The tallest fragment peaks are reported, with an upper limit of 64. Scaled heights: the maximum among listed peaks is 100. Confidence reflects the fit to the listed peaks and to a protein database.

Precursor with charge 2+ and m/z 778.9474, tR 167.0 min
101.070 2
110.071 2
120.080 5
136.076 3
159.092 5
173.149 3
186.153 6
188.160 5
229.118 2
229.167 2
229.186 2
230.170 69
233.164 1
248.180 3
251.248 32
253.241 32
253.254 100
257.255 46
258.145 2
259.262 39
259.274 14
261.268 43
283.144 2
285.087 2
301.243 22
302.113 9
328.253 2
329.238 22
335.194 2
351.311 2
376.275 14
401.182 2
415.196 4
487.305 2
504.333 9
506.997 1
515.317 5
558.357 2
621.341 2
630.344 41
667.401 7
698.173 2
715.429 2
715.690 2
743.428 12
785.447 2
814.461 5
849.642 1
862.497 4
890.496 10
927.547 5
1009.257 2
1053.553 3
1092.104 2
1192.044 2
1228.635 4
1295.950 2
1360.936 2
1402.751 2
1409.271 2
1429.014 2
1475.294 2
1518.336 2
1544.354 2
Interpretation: (+229.16)-VWDLFYQK(+229.16) [high]
Modified residues: a TMT 6/10/11-plex tag on the N-terminus and a TMT 6/10/11-plex tag on K8; Theoretical neutral mass: 1555.8804 Da; Matched intensity: 39%; Bonds covered: 7 of 7; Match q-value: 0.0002; Protein match: Eukaryotic translation initiation factor 3 subunit C (MGAL_10B020145, A0A8B6D4L3); Taxon: Mytilus galloprovincialis; Observed mass: 1555.880 Da; Order taken from the database: none
Fragment assignments: immonium Q at 101.070 | immonium F at 120.080 | immonium Y at 136.076 | immonium W at 159.092 | intact tag at 230.170 | a_1 at 301.243 | b_1 at 329.238 | y_1 at 376.275 | internal WDL at 415.196 | y_2-17 at 487.305 | y_2 at 504.333 | b_2 at 515.317 | b_3 at 630.344 | y_3 at 667.401 | a_4 at 715.429 | b_4 at 743.428 | y_4 at 814.461 | a_5 at 862.497 | b_5 at 890.496 | y_5 at 927.547 | b_6 at 1053.553

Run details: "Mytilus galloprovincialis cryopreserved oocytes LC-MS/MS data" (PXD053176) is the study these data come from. Material from Mytilus galloprovincialis was analysed. Sample details: material: oocytes; multiplexed conditions: seawater control, DMSO 1.5 M, ethylene glycol 1.5 M, each cryoprotectant with flash freezing or monitored slow freezing; fraction: 7. Peptides were produced with trypsin as the protease. Source instrument: LTQ Orbitrap Elite.